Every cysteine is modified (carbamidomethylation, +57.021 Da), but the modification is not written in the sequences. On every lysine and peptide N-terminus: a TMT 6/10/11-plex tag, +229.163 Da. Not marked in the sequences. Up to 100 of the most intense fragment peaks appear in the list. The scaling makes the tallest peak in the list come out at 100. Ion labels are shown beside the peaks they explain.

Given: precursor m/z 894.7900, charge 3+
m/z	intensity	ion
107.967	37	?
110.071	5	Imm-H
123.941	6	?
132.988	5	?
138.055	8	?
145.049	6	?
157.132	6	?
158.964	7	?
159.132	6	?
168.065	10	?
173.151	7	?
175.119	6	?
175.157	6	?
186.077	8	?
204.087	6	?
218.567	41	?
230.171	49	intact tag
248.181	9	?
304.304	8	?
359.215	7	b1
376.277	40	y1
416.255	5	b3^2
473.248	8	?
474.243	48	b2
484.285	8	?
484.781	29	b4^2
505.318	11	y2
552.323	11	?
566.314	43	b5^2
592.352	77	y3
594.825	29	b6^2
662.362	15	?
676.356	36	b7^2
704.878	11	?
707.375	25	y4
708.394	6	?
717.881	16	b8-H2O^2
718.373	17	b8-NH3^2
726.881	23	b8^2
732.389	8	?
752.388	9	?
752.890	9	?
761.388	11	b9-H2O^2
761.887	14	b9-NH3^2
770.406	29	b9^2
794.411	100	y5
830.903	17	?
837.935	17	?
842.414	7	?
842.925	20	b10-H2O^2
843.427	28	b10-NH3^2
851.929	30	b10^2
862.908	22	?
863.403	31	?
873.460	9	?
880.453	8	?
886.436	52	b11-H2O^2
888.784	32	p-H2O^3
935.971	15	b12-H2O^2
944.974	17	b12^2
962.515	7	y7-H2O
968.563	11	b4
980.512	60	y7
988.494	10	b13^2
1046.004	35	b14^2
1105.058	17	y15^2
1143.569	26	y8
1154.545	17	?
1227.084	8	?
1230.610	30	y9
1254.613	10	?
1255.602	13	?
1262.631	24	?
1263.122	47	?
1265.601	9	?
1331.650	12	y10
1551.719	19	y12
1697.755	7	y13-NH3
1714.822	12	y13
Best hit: EDKHYGYTSYSVSDSEK
Probability correct: 99%
Mods: only the fixed ones; Molecular formula: C110[13C]12H183N24[15N]3O40; Calculated mass: 2681.3429 Da; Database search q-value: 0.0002; Measured neutral mass: 2681.348 Da

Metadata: The sample originates from Rattus norvegicus. Conditions of this sample: material: adenohypophysis; multiplexed conditions: negative control and GnRH (gonadorelin) treated. Enzymatic digestion was performed using trypsin. Mass spectrometer Q Exactive HF, fragmentation HCD.